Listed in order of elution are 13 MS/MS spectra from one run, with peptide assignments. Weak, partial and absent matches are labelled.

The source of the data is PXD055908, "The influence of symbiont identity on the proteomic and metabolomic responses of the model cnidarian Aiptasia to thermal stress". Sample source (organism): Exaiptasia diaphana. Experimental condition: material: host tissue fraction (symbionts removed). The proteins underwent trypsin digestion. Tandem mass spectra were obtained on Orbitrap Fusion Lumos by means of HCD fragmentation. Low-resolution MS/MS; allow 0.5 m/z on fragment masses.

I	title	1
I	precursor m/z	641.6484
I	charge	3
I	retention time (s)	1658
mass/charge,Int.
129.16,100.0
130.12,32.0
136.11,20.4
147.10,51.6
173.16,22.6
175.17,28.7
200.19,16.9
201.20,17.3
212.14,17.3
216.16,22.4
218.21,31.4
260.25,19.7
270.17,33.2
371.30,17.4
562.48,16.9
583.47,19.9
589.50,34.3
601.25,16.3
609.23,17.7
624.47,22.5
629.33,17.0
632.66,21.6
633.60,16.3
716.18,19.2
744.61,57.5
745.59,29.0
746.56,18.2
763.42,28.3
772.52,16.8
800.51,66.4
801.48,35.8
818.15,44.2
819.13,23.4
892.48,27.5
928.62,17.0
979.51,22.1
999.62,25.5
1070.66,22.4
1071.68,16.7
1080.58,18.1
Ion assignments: 129.16 [y1-18]; 800.51 [y7]; 744.61 [y14^2+]; 147.10 [y1]; 818.15 [y15^2+]; 801.48 [y7 iso1]; 589.50 [y5]; 270.17 [b3-18]; 218.21 [y2]; 175.17 [b2]; 999.62 [y9]; 1070.66 [y10]; 583.47 [y11-18^2+ or y16^3+]; 260.25 [a3]; 716.18 [y13^2+]; 201.20 [y2-17]; 928.62 [y8]; 200.19 [y2-18]; 1071.68 [y10 iso1]
Assignment: SSLM(ox)GC(cam)SIAAKPNEIEAK via the M+1 peak
Certainty: 99%
PTMs: oxidation on M4 and carbamidomethylation on C6
Explained intensity: 60%
Bond coverage: 11 of 17

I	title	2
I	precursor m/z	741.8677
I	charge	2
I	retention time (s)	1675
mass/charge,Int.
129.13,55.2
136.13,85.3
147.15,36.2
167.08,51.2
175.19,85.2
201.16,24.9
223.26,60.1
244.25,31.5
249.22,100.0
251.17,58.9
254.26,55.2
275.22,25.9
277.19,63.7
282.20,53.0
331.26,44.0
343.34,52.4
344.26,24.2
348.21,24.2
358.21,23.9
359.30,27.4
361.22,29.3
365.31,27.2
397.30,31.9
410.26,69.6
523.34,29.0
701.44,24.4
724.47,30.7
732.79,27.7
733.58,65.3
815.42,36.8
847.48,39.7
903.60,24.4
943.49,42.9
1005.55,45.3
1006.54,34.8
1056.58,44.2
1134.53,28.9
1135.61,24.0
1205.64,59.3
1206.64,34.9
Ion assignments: 249.22 [a2]; 136.13 [imm(Y)]; 277.19 [b2]; 1205.64 [y11]; 129.13 [y1-18]; 1005.55 [y9]; 847.48 [y7]; 147.15 [y1]; 1206.64 [y11 iso1]; 1006.54 [y9 iso1]; 397.30 [y3]; 1134.53 [y10]; 348.21 [b3]; 1135.61 [y10 iso1]
Assignment: IYAEGTSYAEHLK via the M+1 peak
Certainty: 99%
PTMs: none
Explained intensity: 38%
Bond coverage: 6 of 12
Taxon: Exaiptasia diaphana

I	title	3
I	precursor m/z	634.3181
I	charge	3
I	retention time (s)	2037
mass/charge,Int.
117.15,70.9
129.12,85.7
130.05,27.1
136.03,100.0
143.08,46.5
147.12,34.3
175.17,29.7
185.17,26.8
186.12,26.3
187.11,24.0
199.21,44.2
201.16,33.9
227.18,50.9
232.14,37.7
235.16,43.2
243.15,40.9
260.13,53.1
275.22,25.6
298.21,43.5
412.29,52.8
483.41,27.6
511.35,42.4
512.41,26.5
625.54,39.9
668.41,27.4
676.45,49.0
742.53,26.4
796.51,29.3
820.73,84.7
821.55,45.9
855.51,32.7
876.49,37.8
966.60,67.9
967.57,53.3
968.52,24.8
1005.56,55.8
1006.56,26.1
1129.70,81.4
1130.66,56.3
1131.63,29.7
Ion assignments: 136.03 [imm(Y)]; 129.12 [y1-18]; 820.73 [y14^2+]; 1129.70 [y9]; 966.60 [y8]; 1130.66 [y9 iso1]; 967.57 [y8 iso1]; 260.13 [b2]; 232.14 [a2]; 147.12 [y1]; 796.51 [y6]; 668.41 [y5]; 742.53 [a7]; 275.22 [y2]
Assignment: VC(cam)PEANVYGIQTEYKK via the M+2 peak
Certainty: 90%
PTMs: carbamidomethylation on C2
Explained intensity: 43%
Bond coverage: 7 of 15
Taxon: Exaiptasia diaphana

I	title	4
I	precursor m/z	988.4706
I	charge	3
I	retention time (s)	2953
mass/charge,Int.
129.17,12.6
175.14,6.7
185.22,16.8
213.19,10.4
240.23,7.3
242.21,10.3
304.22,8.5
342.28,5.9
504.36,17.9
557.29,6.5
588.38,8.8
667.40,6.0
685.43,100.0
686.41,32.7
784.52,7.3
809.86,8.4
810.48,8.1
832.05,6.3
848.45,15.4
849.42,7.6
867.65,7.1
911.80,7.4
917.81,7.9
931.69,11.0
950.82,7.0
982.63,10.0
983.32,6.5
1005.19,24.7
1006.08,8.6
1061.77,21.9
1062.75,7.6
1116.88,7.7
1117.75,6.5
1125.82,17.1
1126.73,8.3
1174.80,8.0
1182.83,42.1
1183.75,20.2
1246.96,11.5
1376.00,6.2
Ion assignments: 685.43 [a6]; 1182.83 [y20^2+]; 1005.19 [y17^2+]; 1061.77 [y18^2+]; 504.36 [y4]; 1125.82 [y19^2+]; 185.22 [a2]; 848.45 [y8]; 1246.96 [y21^2+]; 931.69 [y16^2+]; 213.19 [b2]; 982.63 [parent-18^3+]; 304.22 [y2]; 809.86 [y14^2+]; 917.81 [y23^3+]; 849.42 [y8 iso1]; 867.65 [y15^2+]; 950.82 [y24^3+]; 175.14 [y1]; 1376.00 [y23^2+]; 667.40 [b16^3+]; 342.28 [b3]
Assignment: LVEEKNQLFQDLEREQDASADAEER via the M+1 peak
Certainty: 75%
Lower-ranked matches: LVEEKN(deam)QLFQDLEREQDASADAEER, probability 10%; LVEEKNQLFQ(deam)DLEREQDASADAEER, probability 5%
A deamidated peptide is hard to tell from a heavier isotope of the unmodified one.

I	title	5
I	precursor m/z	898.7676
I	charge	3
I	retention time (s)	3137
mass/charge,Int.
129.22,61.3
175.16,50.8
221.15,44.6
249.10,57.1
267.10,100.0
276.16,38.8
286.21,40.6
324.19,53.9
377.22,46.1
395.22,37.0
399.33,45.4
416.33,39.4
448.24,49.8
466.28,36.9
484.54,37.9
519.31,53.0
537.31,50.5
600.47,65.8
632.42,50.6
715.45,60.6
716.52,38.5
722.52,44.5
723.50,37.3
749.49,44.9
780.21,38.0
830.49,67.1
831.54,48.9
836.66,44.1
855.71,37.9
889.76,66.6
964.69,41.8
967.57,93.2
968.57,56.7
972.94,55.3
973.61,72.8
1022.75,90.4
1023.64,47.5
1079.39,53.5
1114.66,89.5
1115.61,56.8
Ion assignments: 267.10 [b2]; 967.57 [y8]; 1022.75 [y18^2+]; 1114.66 [y9]; 830.49 [y7]; 600.47 [y5]; 715.45 [y6]; 1115.61 [y9 iso1]; 968.57 [y8 iso1]; 972.94 [y17^2+]; 324.19 [b3]; 1079.39 [y19^2+]; 519.31 [b6-18]; 175.16 [y1]; 632.42 [b7-18]; 537.31 [b6]; 448.24 [b5-18]; 377.22 [b4-18]; 749.49 [b8]; 722.52 [y12^2+]; 836.66 [y14^2+]; 416.33 [y3]; 780.21 [y13^2+]; 395.22 [b4]; 466.28 [b5]
Assignment: EHGAAALVASDIDSNQFHDDAIQIR via the M+1 peak
Certainty: 98%
PTMs: none
Explained intensity: 67%
Bond coverage: 17 of 24
Taxon: Exaiptasia diaphana

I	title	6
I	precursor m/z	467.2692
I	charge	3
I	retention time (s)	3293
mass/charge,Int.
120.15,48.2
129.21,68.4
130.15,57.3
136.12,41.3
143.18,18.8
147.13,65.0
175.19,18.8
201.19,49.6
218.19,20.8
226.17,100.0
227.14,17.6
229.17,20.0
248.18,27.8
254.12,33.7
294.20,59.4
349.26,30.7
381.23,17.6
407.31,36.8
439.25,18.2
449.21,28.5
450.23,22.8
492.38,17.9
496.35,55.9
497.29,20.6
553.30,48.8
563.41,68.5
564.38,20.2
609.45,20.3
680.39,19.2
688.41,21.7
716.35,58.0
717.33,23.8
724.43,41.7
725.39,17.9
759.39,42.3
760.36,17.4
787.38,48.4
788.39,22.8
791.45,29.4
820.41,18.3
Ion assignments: 563.41 [b5]; 129.21 [a1 or y1-18]; 147.13 [y1]; 294.20 [b2]; 496.35 [y4]; 120.15 [imm(F)]; 724.43 [y6]; 407.31 [b3]; 349.26 [y3]; 791.45 [b7]; 248.18 [y2]; 609.45 [y5]; 564.38 [b5 iso1]; 175.19 [y3^2+]; 725.39 [y6 iso1]
Assignment: (cam)-VHLVGIDIFTTK
Certainty: 55%
Lower-ranked matches: VH(cam)LVGIDIFTTK, probability 20%
Localization is not certain.

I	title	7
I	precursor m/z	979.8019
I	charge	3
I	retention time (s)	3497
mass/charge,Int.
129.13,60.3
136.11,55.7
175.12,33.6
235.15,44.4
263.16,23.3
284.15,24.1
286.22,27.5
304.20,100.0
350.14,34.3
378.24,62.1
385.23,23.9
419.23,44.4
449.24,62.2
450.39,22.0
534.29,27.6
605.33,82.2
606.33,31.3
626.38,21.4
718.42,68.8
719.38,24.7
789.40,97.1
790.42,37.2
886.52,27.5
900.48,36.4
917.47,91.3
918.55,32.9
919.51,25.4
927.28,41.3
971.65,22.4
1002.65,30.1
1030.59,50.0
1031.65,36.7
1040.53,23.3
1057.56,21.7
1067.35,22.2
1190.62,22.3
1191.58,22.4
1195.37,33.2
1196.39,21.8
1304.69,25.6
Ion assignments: 304.20 [y2]; 789.40 [y7]; 917.47 [y8]; 605.33 [y5 or b6]; 718.42 [y6]; 449.24 [b4]; 378.24 [b3]; 136.11 [imm(Y)]; 1030.59 [y9 or b10]; 419.23 [y3]; 235.15 [a2]; 790.42 [y7 iso1]; 900.48 [y8-17]; 350.14 [a3]; 175.12 [y1]; 1195.37 [y22^2+]; 918.55 [y8 iso1]; 1002.65 [y18^2+]; 534.29 [y4]; 886.52 [y25-18^3+ or y25-17^3+]; 286.22 [y2-18]; 1304.69 [y11]; 719.38 [y6 iso1]; 263.16 [b2]; 1190.62 [y10]; 450.39 [b4 iso1]; 1057.56 [y19-18^2+]
Assignment: VYDAVGSLKPGEVTSENC(cam)LQALADDER via the M+1 peak
Certainty: 99%
PTMs: carbamidomethylation on C18
Explained intensity: 76%
Bond coverage: 14 of 26
Taxon: Exaiptasia diaphana

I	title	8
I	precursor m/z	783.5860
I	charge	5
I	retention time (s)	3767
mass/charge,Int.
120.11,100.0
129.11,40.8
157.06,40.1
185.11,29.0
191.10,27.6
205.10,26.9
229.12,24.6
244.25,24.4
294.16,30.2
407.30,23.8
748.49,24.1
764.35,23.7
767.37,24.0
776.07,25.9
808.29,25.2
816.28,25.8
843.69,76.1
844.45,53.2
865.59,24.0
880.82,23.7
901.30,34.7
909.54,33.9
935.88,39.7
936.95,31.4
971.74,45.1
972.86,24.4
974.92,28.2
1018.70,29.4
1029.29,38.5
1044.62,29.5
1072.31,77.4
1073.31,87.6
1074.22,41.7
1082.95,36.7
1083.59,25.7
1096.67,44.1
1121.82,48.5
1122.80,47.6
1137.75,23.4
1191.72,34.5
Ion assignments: 120.11 [imm(F)]; 1072.31 [y20^2+]; 843.69 [y15^2+]; 1121.82 [y21^2+]; 129.11 [y1-18]; 294.16 [y2]; 191.10 [a2]; 816.28 [y23^3+]; 808.29 [y14^2+]; 748.49 [b8 or y21^3+]; 407.30 [y3]; 764.35 [y13^2+]
Assignment: AFTNAADGIDDVEFGM(ox)VSDAAIASEHKVEGDKVVLFK via the M+2 peak
Certainty: 90%
PTMs: oxidation on M16
Explained intensity: 35%
Bond coverage: 8 of 36
Taxon: Exaiptasia diaphana

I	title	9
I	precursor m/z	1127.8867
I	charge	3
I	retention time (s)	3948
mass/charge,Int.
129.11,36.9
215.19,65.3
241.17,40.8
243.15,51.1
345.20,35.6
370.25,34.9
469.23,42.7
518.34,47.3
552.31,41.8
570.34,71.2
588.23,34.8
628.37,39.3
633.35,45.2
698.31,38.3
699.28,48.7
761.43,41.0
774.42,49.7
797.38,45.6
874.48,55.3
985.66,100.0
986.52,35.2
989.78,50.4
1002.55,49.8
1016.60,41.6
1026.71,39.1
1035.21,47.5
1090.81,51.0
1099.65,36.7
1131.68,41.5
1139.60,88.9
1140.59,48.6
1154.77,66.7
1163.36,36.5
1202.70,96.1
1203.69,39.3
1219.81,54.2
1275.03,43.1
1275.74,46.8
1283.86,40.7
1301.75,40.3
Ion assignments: 985.66 [y17^2+]; 1139.60 [y9]; 570.34 [y9^2+ or b5-18]; 215.19 [a2]; 874.48 [y7]; 1219.81 [y21^2+]; 243.15 [b2]; 1002.55 [y8]; 699.28 [b6-17]; 1140.59 [y9 iso1]; 1035.21 [y18^2+]; 518.34 [y4]; 797.38 [b7-18]; 633.35 [y5]; 469.23 [b4-18]; 761.43 [y6]; 1283.86 [y22^2+]; 628.37 [y16^3+]; 698.31 [b6-18]; 129.11 [y1-18]; 1163.36 [y20^2+]; 588.23 [b5]
Assignment: ELEDTQVQLQQVSEQANTSIHQLQDLEEK via the M+1 peak
Certainty: 90%
PTMs: none
Explained intensity: 58%
Bond coverage: 14 of 28

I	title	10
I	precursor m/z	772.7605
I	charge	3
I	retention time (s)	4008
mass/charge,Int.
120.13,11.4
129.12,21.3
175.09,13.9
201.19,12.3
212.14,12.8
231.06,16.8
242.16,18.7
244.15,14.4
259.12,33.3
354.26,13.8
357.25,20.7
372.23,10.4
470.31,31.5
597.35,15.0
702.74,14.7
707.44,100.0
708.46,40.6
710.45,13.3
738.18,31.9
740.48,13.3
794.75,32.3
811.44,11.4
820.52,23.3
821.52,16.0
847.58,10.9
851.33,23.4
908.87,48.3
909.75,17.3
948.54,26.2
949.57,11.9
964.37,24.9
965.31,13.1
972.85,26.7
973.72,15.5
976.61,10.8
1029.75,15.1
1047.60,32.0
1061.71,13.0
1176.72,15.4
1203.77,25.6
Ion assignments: 707.44 [y6]; 908.87 [y16^2+]; 708.46 [y6 iso1]; 259.12 [b2]; 794.75 [y14^2+]; 738.18 [y13^2+]; 972.85 [y17^2+]; 948.54 [y8]; 851.33 [y15^2+]; 820.52 [y7]; 231.06 [a2]; 821.52 [y7 iso1]; 1176.72 [y10]; 597.35 [b5-18]; 702.74 [y12^2+]; 175.09 [y1]; 354.26 [y6^2+ or b3-18]; 710.45 [b6-18]; 1061.71 [y9]; 949.57 [y8 iso1]; 372.23 [b3]
Assignment: EEIQDLLANLDLKIPGHQLR via the M+1 peak
Certainty: 75%
Lower-ranked matches: EEIQDLLAN(deam)LDLKIPGHQLR, probability 20%
A deamidated peptide is hard to tell from a heavier isotope of the unmodified one.
Taxon: Exaiptasia diaphana

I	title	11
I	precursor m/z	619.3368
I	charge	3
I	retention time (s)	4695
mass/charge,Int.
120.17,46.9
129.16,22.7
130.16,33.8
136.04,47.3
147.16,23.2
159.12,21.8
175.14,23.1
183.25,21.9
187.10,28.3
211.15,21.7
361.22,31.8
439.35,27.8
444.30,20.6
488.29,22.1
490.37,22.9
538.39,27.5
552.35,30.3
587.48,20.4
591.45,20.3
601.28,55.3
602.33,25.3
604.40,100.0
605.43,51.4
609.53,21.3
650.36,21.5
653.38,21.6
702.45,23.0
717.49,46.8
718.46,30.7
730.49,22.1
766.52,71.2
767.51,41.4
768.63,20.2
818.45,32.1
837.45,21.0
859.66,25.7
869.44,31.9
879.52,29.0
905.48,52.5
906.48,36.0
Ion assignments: 604.40 [y4]; 766.52 [y13^2+ or b7]; 905.48 [y7]; 605.43 [y4 iso1]; 717.49 [y5]; 906.48 [y7 iso1]; 818.45 [y6]; 361.22 [y2]; 552.35 [b5]; 879.52 [b8]; 175.14 [y1]; 490.37 [y3]; 183.25 [a2]; 159.12 [imm(W)]; 211.15 [b2]
Assignment: LPLIDVDLASTINEWR via the M+1 peak
Certainty: 99%
PTMs: none
Explained intensity: 46%
Bond coverage: 10 of 15
Taxon: Exaiptasia diaphana

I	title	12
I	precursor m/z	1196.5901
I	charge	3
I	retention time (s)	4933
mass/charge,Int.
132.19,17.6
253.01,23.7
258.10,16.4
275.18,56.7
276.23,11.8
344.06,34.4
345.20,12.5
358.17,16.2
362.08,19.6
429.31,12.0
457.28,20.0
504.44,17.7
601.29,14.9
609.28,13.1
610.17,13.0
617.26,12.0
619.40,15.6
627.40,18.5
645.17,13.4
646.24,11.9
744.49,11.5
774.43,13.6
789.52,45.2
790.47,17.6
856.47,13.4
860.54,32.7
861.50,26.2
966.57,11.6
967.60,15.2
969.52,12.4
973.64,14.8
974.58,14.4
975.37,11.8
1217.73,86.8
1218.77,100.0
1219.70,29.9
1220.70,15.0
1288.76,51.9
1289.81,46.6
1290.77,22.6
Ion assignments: 1217.73 [y11]; 275.18 [b2 or y2]; 1288.76 [y12]; 1289.81 [y12 iso1]; 789.52 [y7]; 344.06 [b3-18]; 860.54 [y8]; 253.01 [y4^2+]; 457.28 [b4-18]; 362.08 [b3]; 504.44 [y4]; 790.47 [y7 iso1]; 258.10 [b2-17]; 619.40 [y5]; 601.29 [y5-18]; 973.64 [y9]; 645.17 [y12^2+ or b6]; 744.49 [b7]
Assignment: NC(cam)SIGLVGLNQDFVTYDDDAVAPFLAGLDQTKK via the M+3 peak
Certainty: 70%
Lower-ranked matches: NC(cam)SIGLVGLN(deam)QDFVTYDDDAVAPFLAGLDQTKK via the M+2 peak, probability 15%
A deamidated peptide is hard to tell from a heavier isotope of the unmodified one.
Taxon: Exaiptasia diaphana

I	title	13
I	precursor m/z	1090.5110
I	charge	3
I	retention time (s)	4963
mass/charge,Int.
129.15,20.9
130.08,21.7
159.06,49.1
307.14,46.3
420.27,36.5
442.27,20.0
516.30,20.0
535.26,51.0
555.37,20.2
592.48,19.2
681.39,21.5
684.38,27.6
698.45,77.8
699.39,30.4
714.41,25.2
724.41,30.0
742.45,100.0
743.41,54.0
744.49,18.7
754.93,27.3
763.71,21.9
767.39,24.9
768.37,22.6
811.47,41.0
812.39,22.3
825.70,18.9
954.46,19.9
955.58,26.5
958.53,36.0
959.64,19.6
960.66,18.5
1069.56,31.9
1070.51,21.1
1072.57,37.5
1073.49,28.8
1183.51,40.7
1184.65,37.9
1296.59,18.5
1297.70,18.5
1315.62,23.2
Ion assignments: 742.45 [b6]; 698.45 [y5]; 743.41 [b6 iso1]; 535.26 [y4]; 159.06 [imm(W)]; 307.14 [y2]; 811.47 [y6]; 1183.51 [b10]; 1184.65 [b10 iso1]; 1072.57 [y8]; 420.27 [y3]; 958.53 [y7]; 1069.56 [b9]; 699.39 [y5 iso1]; 724.41 [b6-18]; 1073.49 [y8 iso1]; 754.93 [b13-18^2+]; 714.41 [a6]; 812.39 [y6 iso1]; 763.71 [b13^2+]; 130.08 [y1-17]; 681.39 [y5-17]; 1070.51 [b9 iso1]; 129.15 [y1-18]; 516.30 [b4]; 954.46 [b8]; 959.64 [y7 iso1]; 592.48 [b10^2+]; 1296.59 [b11]; 1297.70 [b11 iso1]
Assignment: EDDRLLPDDNLETLWENQNFIYDLC(cam)K via the M+1 peak
Certainty: 90%
Lower-ranked matches: EDDRLLPDDNLETLWENQN(deam)FIYDLC(cam)K, probability 5%
A deamidated peptide is hard to tell from a heavier isotope of the unmodified one.
PTMs: carbamidomethylation on C25
Explained intensity: 82%
Bond coverage: 14 of 25
Taxon: Exaiptasia diaphana